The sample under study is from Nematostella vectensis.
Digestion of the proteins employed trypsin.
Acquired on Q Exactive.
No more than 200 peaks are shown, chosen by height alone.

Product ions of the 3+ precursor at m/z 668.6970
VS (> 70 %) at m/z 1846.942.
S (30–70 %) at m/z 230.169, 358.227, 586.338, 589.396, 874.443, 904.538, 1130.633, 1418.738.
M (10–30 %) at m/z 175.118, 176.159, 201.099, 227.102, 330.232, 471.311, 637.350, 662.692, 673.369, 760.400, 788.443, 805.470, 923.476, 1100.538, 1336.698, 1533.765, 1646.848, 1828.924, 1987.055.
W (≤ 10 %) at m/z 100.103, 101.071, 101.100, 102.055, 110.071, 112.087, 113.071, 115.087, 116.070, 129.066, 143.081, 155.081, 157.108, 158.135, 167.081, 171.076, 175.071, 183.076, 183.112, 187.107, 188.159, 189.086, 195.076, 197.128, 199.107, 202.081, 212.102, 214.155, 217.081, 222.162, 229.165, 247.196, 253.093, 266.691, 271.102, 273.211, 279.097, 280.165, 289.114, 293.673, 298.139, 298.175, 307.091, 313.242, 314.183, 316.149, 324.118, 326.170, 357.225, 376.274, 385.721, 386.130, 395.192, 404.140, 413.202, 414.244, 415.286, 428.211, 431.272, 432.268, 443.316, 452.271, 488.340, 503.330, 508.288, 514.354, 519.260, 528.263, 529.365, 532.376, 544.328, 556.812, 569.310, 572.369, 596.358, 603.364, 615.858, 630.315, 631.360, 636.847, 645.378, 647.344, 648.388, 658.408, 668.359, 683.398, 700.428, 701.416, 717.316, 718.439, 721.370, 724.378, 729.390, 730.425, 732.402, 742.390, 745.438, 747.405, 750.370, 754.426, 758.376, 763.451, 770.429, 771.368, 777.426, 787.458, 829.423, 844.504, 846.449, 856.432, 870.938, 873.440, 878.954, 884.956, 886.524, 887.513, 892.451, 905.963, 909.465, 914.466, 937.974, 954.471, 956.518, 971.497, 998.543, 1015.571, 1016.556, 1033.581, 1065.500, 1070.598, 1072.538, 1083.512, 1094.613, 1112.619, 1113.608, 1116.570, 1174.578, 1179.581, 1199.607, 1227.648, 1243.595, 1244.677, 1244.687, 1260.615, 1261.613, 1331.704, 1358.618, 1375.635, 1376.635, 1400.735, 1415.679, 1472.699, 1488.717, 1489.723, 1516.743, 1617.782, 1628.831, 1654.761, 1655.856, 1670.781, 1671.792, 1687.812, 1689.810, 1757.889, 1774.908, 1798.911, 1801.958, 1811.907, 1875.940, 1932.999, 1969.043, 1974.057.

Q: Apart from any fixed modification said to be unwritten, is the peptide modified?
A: Yes. Modification entry: a TMT 6/10/11-plex tag on the N-terminus and a TMT 6/10/11-plex tag on K13.

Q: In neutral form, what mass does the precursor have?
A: Neutral mass: 2003.069 Da; formula: (m/z − 1.00728) × 3.

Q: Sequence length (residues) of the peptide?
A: 14 residues.

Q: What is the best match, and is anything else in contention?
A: [TMT6plex]-QIDSSNPEVSEGK[TMT6plex]R
Match confidence: confident, 99%

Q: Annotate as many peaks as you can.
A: 101.071 -> imm. Q; 102.055 -> imm. E; 112.087 -> imm. R-17; 157.108 -> y1-18; 175.071 -> SS internal; 175.118 -> y1; 187.107 -> VS internal; 189.086 -> SE-28 internal; 199.107 -> PE-28 internal; 202.081 -> SN internal; 212.102 -> NP internal; 217.081 -> SE internal; 227.102 -> PE internal; 230.169 -> intact tag; 266.691 -> y2^2+; 271.102 -> SSN-18 internal; 289.114 -> SSN internal; 298.139 -> IDS-18 internal; 316.149 -> IDS internal; 326.170 -> PEV internal; 330.232 -> a1; 358.227 -> b1; 404.140 -> DSSN internal; 413.202 -> PEVS internal; 415.286 -> GK[TMT6plex] internal; 443.316 -> a2; 471.311 -> b2; 508.288 -> y7-18^2+; 532.376 -> y2; 544.328 -> EGK[TMT6plex] internal; 556.812 -> y8-18^2+; 569.310 -> b3-17; 572.369 -> y3-17; 586.338 -> b3; 589.396 -> y3; 631.360 -> SEGK[TMT6plex] internal; 645.378 -> a4; 662.692 -> precursor-18^3+; 673.369 -> b4; 700.428 -> y4-18; 701.416 -> y4-17; 718.439 -> y4; 732.402 -> a5; 742.390 -> b5-18; 758.376 -> y12-18^2+; 760.400 -> b5; 787.458 -> y5-18; 788.443 -> y5-17; 805.470 -> y5; 846.449 -> a6; 856.432 -> b6-18; 874.443 -> b6; 886.524 -> y6-18; 887.513 -> y6-17; 904.538 -> y6; 954.471 -> b7-17; 971.497 -> b7; 1015.571 -> y7-18; 1016.556 -> y7-17; 1033.581 -> y7; 1072.538 -> a8; 1083.512 -> b8-17; 1100.538 -> b8; 1112.619 -> y8-18; 1113.608 -> y8-17; 1130.633 -> y8; 1199.607 -> b9; 1227.648 -> y9-17; 1244.677 -> y9; 1331.704 -> y10; 1400.735 -> y11-18; 1415.679 -> b11; 1418.738 -> y11; 1472.699 -> b12; 1516.743 -> y12-17; 1533.765 -> y12; 1628.831 -> y13-18; 1646.848 -> y13

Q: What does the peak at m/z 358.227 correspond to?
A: The ion b1 accounts for m/z 358.227: the first residue (Q), charge 1+.

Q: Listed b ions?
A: b1, b2, b3, b4, b5, b6, b7, b8, b9, b11 and b12.

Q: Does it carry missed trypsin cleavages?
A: 1 skipped, after K13.

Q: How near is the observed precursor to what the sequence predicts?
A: The deviation from the calculated m/z of 668.6969 is +0.1 ppm.